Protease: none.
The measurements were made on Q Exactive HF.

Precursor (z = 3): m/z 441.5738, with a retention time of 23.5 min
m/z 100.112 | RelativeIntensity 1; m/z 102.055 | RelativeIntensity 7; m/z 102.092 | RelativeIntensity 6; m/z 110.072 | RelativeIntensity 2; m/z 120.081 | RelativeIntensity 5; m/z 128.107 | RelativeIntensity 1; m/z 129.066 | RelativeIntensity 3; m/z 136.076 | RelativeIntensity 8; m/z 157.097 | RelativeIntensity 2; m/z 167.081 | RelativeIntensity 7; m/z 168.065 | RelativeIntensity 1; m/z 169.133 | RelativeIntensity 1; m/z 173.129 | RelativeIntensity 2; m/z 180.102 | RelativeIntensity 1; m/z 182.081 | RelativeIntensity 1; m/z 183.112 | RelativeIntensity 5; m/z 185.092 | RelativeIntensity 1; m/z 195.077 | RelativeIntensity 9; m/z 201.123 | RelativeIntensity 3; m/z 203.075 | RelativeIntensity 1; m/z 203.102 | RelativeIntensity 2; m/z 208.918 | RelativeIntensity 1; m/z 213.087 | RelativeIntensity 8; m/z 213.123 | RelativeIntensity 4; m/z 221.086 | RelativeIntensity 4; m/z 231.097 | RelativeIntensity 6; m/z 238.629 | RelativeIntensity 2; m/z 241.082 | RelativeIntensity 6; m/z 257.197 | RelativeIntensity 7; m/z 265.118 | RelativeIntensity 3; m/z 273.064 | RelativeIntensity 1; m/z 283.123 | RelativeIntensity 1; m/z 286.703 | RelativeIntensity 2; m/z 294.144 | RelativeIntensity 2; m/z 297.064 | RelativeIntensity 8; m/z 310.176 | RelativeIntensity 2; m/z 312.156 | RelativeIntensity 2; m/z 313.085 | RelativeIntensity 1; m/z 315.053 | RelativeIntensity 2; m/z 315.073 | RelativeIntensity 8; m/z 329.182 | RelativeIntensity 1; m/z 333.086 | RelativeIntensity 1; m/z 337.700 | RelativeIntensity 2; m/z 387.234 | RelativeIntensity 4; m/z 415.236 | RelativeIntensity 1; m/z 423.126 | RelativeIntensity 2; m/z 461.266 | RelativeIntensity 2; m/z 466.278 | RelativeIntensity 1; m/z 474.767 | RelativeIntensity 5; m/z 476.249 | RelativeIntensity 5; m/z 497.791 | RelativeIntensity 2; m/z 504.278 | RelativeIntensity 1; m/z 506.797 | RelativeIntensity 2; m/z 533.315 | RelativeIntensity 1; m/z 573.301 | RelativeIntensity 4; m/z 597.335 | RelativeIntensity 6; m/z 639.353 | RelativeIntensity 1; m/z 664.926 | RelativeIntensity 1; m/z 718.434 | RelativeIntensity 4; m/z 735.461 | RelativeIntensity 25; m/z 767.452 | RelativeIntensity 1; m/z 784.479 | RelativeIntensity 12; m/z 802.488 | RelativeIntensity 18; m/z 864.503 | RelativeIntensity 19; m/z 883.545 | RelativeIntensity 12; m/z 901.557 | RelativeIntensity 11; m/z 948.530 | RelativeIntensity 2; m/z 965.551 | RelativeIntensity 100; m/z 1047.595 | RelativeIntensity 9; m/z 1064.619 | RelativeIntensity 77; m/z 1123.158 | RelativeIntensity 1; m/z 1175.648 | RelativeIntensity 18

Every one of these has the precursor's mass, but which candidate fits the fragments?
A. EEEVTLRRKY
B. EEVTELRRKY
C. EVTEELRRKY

B

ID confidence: 0.99
Annotated peaks:
102.055,a1
136.076,imm Y
173.129,VT-CO internal
182.081,y1
183.112,VT-H2O internal
201.123,VT internal
231.097,a2
241.082,b2-H2O
310.176,y2
466.278,y3
474.767,y7-NH3++
597.335,y9++
718.434,y5-NH3
735.461,y5
864.503,y6
948.530,y7-NH3
965.551,y7
1047.595,y8-NH3
1064.619,y8
1175.648,y9-H2O